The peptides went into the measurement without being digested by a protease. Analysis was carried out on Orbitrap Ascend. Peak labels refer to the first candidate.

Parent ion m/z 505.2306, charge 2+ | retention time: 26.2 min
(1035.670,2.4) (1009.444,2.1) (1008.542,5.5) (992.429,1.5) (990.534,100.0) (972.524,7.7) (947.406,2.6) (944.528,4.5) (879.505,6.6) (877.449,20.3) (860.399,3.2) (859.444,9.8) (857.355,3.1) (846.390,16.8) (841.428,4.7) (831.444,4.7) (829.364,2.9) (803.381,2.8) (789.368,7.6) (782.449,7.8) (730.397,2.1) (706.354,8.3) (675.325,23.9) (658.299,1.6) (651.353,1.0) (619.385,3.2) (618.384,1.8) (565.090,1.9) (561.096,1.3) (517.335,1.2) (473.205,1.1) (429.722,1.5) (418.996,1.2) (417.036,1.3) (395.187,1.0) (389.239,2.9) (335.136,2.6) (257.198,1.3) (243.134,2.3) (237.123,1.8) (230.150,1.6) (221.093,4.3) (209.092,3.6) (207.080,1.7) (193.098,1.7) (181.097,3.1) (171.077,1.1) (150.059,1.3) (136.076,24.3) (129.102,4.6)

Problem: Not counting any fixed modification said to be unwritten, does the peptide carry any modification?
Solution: No modification to report.

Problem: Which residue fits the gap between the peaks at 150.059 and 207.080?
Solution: A difference of 57.021 is observed; it matches glycine (G), residue mass 57.021.

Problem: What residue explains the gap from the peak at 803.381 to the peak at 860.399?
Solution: They sit 57.018 apart, and that matches glycine (G) (residue mass 57.021).

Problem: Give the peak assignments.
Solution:
136.076  imm Y
150.059  y1
193.098  a2
207.080  y2
221.093  b2
335.136  b3
395.187  y7 2+
658.299  y6-NH3
675.325  y6
789.368  y7
803.381  b7
829.364  y8-NH3
846.390  y8
860.399  b8

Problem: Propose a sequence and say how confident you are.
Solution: YGNPRTNGM (confidence 0.99)

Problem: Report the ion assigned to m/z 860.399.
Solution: The signal at m/z 860.399 is annotated b8: the first 8 residues (YGNPRTNG), charge 1+.